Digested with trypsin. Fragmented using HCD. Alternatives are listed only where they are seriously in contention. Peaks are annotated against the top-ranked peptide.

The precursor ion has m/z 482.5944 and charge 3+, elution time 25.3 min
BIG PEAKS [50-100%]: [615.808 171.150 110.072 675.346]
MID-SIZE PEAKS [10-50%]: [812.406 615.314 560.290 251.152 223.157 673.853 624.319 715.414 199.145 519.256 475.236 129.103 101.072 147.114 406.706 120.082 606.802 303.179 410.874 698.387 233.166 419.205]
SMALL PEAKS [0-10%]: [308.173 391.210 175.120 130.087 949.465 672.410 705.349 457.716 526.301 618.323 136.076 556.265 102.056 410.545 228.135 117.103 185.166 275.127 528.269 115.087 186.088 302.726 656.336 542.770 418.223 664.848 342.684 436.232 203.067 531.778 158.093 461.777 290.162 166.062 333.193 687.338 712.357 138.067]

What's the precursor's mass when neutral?
1444.761 Da; that is (m/z − 1.00728) times 3.

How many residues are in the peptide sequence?
Length: 14 residues.

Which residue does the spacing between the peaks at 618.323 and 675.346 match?
Delta = 57.023; match: glycine (G) (residue mass 57.021).

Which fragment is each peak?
{"175.12": "y1 +R", "303.18": "y3 +AG", "519.26": "y5 +SQ(deam)", "618.32": "y6 +V", "675.35": "y7 +G", "812.41": "y8 +H", "406.71": "y8++", "949.47": "y9 +H", "475.24": "y9++", "531.78": "y10++ +L", "560.29": "y11++ +G", "624.32": "y12++ +Q", "673.85": "y13++ +V", "199.15": "b2 +VV", "158.09": "y1-NH3", "615.31": "y12-H2O++", "615.81": "y12-NH3++", "664.85": "y13-H2O++", "171.15": "a2", "186.09": "internal QG", "223.16": "internal LH-CO", "228.14": "internal VQ", "251.15": "internal LH", "275.13": "internal HH", "308.17": "internal GLH", "436.23": "internal QGLH", "101.07": "immonium Q", "110.07": "immonium H"}

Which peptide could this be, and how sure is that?
VVQGLHHGVSQ(deam)AGR
Probability correct: 99%

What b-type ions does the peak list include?
b2.

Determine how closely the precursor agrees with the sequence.
m/z calculated: 482.5918. Resulting error: +5.4 ppm.

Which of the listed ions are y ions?
y1, y3, y5, y6, y7, y8, y9, y10, y11, y12 and y13.

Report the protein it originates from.
Suprabasin (SBSN, Q6UWP8), residues 404 to 417.